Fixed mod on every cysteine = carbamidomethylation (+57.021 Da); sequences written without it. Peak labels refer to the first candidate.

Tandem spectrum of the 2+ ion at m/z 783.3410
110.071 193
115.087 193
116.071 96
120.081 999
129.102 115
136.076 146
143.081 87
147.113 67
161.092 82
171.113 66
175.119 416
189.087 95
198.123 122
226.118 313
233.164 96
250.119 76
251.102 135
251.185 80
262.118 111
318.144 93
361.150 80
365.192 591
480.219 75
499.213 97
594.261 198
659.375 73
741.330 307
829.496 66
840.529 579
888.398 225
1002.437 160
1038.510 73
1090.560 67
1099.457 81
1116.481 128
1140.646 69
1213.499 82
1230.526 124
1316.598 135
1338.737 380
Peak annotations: 175.12 -> y1 +R, 365.19 -> y2 +W[+3.9949], 480.22 -> y3 +D, 594.26 -> y4 +N, 741.33 -> y5 +F, 888.40 -> y6 +F, 1002.44 -> y7 +N, 1116.48 -> y8 +N, 1230.53 -> y9 +N, 189.09 -> b2 +ST, 1099.46 -> y8-NH3, 1213.50 -> y9-NH3, 318.14 -> b3-H2O, 161.09 -> a2, 262.12 -> int. FN, 120.08 -> immonium F
Call: STFNNNFFNDW[+3.9949]R
ID confidence: 90%
Elemental formula: C70H92N20O22; Theoretical neutral mass: 1564.6695 Da; Error: -1.3 ppm; Cleavages seen: 10 of 11; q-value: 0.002; From protein: DNA topoisomerase I (LOC118273729, A0A2H1WTL6); Location: 438-449; Species: Spodoptera frugiperda; Precursor neutral mass: 1564.667 Da; Order not shown by the fragments: S1-T2

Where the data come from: Species listed for the study: Spodoptera frugiperda and Trichoplusia ni. Sample conditions: strain: Sf21; material: cells; extract: tryptic peptides, high pH reversed-phase prefractionated; method: MaxQuant Andromeda peak list, HCD FTMS. Protein cleavage by trypsin. Fragment m/z values are singly charged equivalents where a charge could be assigned, and as recorded otherwise.